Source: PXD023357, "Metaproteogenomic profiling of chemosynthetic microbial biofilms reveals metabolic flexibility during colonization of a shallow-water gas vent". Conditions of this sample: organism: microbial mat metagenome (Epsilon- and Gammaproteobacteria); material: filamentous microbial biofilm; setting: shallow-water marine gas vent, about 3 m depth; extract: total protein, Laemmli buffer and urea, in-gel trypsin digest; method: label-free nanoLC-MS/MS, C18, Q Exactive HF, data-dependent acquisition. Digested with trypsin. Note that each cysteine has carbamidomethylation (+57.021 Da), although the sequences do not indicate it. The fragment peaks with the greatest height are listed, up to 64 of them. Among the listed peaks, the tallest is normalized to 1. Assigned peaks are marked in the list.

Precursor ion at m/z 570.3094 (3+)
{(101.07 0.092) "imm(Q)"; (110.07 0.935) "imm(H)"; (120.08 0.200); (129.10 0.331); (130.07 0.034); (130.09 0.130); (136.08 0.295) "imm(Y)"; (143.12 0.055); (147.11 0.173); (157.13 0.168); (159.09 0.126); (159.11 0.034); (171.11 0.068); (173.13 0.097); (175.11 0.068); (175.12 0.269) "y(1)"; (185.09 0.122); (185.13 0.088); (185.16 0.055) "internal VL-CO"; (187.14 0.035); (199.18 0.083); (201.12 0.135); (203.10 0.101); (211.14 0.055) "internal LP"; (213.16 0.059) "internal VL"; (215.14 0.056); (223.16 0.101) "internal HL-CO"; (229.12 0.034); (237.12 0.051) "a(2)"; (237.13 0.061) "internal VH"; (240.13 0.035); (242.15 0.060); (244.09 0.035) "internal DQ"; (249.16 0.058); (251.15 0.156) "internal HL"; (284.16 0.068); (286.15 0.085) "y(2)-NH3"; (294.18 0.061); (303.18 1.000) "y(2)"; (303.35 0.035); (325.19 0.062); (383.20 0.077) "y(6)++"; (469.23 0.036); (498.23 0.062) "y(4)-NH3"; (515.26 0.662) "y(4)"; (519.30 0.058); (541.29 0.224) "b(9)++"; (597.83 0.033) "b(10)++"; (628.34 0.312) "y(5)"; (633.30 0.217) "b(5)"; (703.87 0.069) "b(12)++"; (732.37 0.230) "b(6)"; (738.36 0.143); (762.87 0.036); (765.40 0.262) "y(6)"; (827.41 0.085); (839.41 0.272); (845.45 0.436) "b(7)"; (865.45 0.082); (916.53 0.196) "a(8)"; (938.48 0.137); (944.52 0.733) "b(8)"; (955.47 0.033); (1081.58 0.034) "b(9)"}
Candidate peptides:
* TYRPDVLVHLPDQR: 99%
Modified residues: none
Elemental formula: C76H121N23O22
Calculated monoisotopic mass: 1707.9057 Da
Bond coverage: 8 of 13
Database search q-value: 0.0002
Precursor neutral mass: 1707.906 Da
Stretches of unproven order: T1-D5, P11-D12